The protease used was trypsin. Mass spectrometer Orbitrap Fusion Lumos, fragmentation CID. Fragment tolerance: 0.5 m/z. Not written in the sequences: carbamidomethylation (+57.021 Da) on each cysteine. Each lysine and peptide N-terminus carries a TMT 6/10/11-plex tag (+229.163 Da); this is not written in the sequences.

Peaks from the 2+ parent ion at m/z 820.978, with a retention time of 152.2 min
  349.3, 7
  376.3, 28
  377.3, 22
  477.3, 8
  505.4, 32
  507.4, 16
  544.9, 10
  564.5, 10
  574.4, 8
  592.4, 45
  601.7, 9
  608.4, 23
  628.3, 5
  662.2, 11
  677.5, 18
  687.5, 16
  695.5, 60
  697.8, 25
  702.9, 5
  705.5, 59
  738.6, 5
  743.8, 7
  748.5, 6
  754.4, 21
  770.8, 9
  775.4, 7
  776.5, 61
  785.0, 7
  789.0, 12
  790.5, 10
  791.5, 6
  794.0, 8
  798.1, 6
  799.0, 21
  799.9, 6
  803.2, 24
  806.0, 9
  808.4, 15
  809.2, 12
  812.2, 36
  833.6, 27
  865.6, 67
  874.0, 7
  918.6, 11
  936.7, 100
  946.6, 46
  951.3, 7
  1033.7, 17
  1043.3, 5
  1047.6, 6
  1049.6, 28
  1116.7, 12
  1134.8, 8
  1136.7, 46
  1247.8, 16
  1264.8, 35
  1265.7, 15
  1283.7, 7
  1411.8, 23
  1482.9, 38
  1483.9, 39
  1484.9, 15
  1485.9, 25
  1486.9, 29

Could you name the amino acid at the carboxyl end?
Lysine [K].

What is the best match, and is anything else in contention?
FQSIAGLSTMK, probability 99%

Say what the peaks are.
349.3 (a1), 376.3 (y1), 377.3 (b1), 477.3 (a2), 505.4 (b2), 507.4 (y2), 564.5 (a3), 574.4 (b3-18), 592.4 (b3), 608.4 (y3), 677.5 (a4), 687.5 (b4-18), 695.5 (y4), 705.5 (b4), 748.5 (a5), 776.5 (b5), 790.5 (y5-18), 808.4 (y5), 812.2 (precursor-18^2+), 833.6 (b6), 865.6 (y6), 918.6 (y7-18 or a7), 936.7 (y7), 946.6 (b7), 1033.7 (b8), 1049.6 (y8), 1116.7 (b9-18), 1134.8 (b9), 1136.7 (y9), 1247.8 (y10-17 or b10-18), 1264.8 (y10)

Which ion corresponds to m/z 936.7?
The peak at m/z 936.7 belongs to y7, i.e. the last 7 residues (AGLSTMK), charge 1+.

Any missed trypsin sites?
Zero.

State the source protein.
Structural maintenance of chromosomes protein 6 (SMC6, Q96SB8), residues 258 to 268.